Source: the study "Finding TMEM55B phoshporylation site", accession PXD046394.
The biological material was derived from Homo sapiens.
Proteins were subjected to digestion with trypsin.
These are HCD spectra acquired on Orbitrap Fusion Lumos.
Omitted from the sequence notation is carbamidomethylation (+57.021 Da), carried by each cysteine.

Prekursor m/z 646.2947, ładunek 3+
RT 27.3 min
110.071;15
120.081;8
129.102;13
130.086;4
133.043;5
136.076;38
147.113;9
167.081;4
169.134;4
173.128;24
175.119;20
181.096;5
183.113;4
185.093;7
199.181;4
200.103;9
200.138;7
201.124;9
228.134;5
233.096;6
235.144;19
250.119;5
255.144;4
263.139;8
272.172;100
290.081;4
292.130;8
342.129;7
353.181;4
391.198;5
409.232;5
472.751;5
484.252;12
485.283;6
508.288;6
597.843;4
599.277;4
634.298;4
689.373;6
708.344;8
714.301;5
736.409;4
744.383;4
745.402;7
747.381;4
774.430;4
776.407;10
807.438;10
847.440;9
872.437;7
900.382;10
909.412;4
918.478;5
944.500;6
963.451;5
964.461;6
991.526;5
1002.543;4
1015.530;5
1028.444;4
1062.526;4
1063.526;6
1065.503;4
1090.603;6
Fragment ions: 110.071 -> imm H, 175.119 -> y1, 233.096 -> a2, 255.144 -> y2-NH3, 272.172 -> y2, 342.129 -> internal-PED, 409.232 -> y3, 708.344 -> y6, 909.412 -> y8
Interpretation: EMPEDLALESNPSDHPR
Estimated probability: 90%
Could also be: none close
Formula: C80H125N23O31S | Monoisotopic mass: 1935.8633 Da | Intensity explained: 30% | Bond coverage: 5 of 16 | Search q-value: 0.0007
Probably co-isolated: VYQWDDPDPR (2+), giving 263.139 -> b2, 391.198 -> b3, 484.252 -> y4, 599.277 -> y5, 714.301 -> y6, 900.382 -> y7, 1028.444 -> y8